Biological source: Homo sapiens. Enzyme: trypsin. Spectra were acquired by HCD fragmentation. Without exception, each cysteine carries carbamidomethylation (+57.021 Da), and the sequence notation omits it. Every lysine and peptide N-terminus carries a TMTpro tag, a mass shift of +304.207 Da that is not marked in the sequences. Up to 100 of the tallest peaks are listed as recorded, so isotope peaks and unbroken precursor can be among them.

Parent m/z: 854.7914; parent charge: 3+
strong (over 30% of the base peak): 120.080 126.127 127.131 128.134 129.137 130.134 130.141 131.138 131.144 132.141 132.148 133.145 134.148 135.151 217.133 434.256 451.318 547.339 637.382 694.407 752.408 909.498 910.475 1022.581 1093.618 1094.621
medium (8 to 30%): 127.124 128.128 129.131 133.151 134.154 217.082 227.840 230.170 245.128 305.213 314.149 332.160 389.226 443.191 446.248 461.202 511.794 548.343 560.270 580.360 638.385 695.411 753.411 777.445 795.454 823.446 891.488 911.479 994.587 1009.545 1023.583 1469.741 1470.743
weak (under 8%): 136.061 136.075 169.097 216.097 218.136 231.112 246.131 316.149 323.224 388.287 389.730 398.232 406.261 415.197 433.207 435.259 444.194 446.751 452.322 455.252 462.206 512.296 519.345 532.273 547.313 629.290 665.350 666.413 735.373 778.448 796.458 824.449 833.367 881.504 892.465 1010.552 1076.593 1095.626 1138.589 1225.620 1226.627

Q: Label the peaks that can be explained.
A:
- 451.318: y1
- 580.360: y2
- 637.382: y3
- 752.408: y4
- 823.446: y5
- 910.475: y6
- 1009.545: y7
- 1138.589: y8
- 1225.620: y9
- 1469.741: y11
- 735.373: y11(2+)
- 434.256: b1
- 547.339: b2
- 694.407: b3
- 795.454: b4
- 909.498: b5
- 1022.581: b6
- 1093.618: b7
- 777.445: b4-H2O
- 891.488: b5-H2O
- 892.465: b5-NH3
- 1076.593: b7-NH3
- 406.261: a1
- 519.345: a2
- 666.413: a3
- 881.504: a5
- 994.587: a6
- 169.097: AP internal
- 216.097: TN internal
- 217.082: SE internal
- 217.133: PF-CO internal
- 245.128: PF internal
- 314.149: PFS-H2O internal
- 316.149: SEV internal
- 332.160: PFS internal
- 461.202: PFSE internal
- 560.270: PFSEV internal
- 120.080: imm(F)
- 305.213: tag ion
- 126.127: reporter ion
- 127.124: reporter ion
- 127.131: reporter ion
- 128.128: reporter ion
- 128.134: reporter ion
- 129.131: reporter ion
- 129.137: reporter ion
- 130.134: reporter ion
- 130.141: reporter ion
- 131.138: reporter ion
- 131.144: reporter ion
- 132.141: reporter ion
- 132.148: reporter ion
- 133.145: reporter ion
- 133.151: reporter ion
- 134.148: reporter ion
- 134.154: reporter ion
- 135.151: reporter ion
- 218.136: PF-CO internal M+1
- 246.131: PF internal M+1
- 435.259: b1 M+1
- 452.322: y1 M+1
- 462.206: PFSE internal M+1
- 548.343: b2 M+1
- 638.385: y3 M+1
- 695.411: b3 M+1
- 753.411: y4 M+1
- 778.448: b4-H2O M+1
- 796.458: b4 M+1
- 824.449: y5 M+1
- 911.479: y6 M+1
- 1010.552: y7 M+1
- 1023.583: b6 M+1
- 1094.621: b7 M+1
- 1095.626: b7 M+2
- 1226.627: y9 M+1
- 1470.743: y11 M+1

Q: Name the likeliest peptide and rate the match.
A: EIFTNLAPFSEVSADGEK (firm)

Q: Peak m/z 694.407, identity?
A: For m/z 694.407, the assignment is b3: the first 3 residues (EIF), charge 1+.

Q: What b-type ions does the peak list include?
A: b1, b2, b3, b4, b5, b6 and b7.